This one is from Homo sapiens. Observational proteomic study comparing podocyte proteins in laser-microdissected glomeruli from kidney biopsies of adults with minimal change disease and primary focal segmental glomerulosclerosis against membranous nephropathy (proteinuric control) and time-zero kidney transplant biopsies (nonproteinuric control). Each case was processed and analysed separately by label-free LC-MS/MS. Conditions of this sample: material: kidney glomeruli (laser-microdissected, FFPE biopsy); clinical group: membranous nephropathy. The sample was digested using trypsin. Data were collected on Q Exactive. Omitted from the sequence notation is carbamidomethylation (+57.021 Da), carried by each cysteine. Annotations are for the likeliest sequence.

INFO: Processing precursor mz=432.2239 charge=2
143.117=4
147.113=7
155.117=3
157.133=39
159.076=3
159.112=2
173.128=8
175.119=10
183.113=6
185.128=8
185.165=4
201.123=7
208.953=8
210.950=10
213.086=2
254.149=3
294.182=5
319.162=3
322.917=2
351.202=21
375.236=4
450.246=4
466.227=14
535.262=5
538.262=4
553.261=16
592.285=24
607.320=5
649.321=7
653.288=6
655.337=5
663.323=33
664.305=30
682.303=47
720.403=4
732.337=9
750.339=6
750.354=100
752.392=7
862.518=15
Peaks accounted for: y1 +R at 175.119; y3 +LS at 375.236; y4 +C at 535.262; y5 +G at 592.285; y6 +A at 663.323; y7 +S at 750.354; b2 +IS at 201.123; y7-H2O at 732.337; b2-H2O at 183.113; b3-H2O at 254.149; a2 at 173.128; int SA at 159.076
Top hit: ISAGCLSR (0.99)
Formula: C34H62N12O12S | Calculated monoisotopic mass: 862.4331 Da | Backbone bonds with an ion: 6 of 7 | Precursor neutral mass: 862.433 Da